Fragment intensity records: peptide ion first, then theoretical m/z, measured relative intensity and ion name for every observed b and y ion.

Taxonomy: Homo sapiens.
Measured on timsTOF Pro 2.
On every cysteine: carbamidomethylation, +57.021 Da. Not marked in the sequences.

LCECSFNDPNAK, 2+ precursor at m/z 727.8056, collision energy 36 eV
* (218.150,18) "y2"
* (274.122,13) "b2"
* (332.193,12) "y3"
* (403.165,66) "b3"
* (429.246,100) "y4"
* (544.273,16) "y5"
* (563.195,22) "b4"
* (650.227,3) "b5"
* (658.315,9) "y6"
* (797.296,14) "b6"
* (805.384,52) "y7"
* (892.416,79) "y8"
* (1026.366,14) "b8"
* (1052.447,30) "y9"
* (1181.489,31) "y10"
* (1341.520,15) "y11"

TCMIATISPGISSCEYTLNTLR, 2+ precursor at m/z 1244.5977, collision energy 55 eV
* (393.126,73) "b3"
* (577.247,82) "b5"
* (678.295,33) "b6"
* (717.425,100) "y6"
* (791.379,49) "b7"
* (878.411,9) "b8"
* (1610.784,63) "y14"
* (1697.816,83) "y15"

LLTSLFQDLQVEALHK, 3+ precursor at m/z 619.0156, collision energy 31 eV
* (284.172,20) "y2"
* (328.223,13) "b3"
* (348.706,25) "y6++"
* (397.256,17) "y3"
* (415.255,22) "b4"
* (468.293,29) "y4"
* (469.277,13) "y8++"
* (526.790,30) "y9++"
* (528.339,12) "b5"
* (590.820,18) "y10++"
* (597.336,100) "y5"
* (664.354,20) "y11++"
* (675.408,4) "b6"
* (696.404,60) "y6"
* (720.896,21) "y12++"
* (764.412,15) "y13++"
* (803.466,8) "b7"
* (814.936,27) "y14++"
* (824.462,46) "y7"
* (871.478,20) "y15++"
* (918.493,13) "b8"
* (937.547,18) "y8"
* (1031.577,20) "b9"
* (1052.573,14) "y9"
* (1159.636,12) "b10"
* (1180.632,20) "y10"
* (1327.700,15) "y11"
* (1440.785,9) "y12"
* (1458.784,6) "b13"

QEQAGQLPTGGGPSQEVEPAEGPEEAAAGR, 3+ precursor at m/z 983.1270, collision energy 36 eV
* (386.167,33) "b3"
* (457.204,54) "b4"
* (514.226,29) "b5"
* (574.294,33) "y6"
* (577.775,59) "y12++"
* (642.284,40) "b6"
* (642.297,49) "y13++"
* (691.831,54) "y14++"
* (703.337,51) "y7"
* (755.368,100) "b7"
* (756.352,12) "y15++"
* (800.390,44) "y8"
* (857.411,40) "y9"
* (912.424,46) "y18++"
* (940.935,58) "y19++"
* (953.469,42) "b9"
* (969.445,8) "y20++"
* (986.454,43) "y10"
* (997.956,37) "y21++"
* (1010.490,33) "b10"
* (1067.512,45) "b11"
* (1097.006,44) "y23++"
* (1124.533,33) "b12"
* (1153.548,40) "y24++"
* (1154.544,41) "y12"
* (1246.088,31) "y26++"
* (1283.586,26) "y13"

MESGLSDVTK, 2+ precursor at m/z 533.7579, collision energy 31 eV
* (261.090,100) "b2"
* (347.229,51) "y3"
* (462.256,19) "y4"
* (549.288,57) "y5"
* (719.393,70) "y7"
* (806.425,66) "y8"
* (819.355,43) "b8"
* (920.403,58) "b9"
* (935.468,63) "y9"

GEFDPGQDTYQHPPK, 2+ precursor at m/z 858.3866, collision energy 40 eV
* (244.166,67) "y2"
* (341.218,100) "y3"
* (449.167,63) "b4"
* (478.277,44) "y4"
* (546.219,17) "b5"
* (603.241,69) "b6"
* (606.336,48) "y5"
* (731.299,21) "b7"
* (769.399,34) "y6"
* (870.447,27) "y7"
* (985.474,72) "y8"
* (1113.532,21) "y9"
* (1170.554,6) "y10"
* (1238.496,36) "b11"
* (1267.607,36) "y11"
* (1375.555,38) "b12"
* (1529.702,9) "y13"

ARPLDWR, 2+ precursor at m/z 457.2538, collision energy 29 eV
* (361.198,85) "y2"
* (438.282,89) "b4"
* (553.309,97) "b5"
* (589.309,100) "y4"
* (686.362,76) "y5"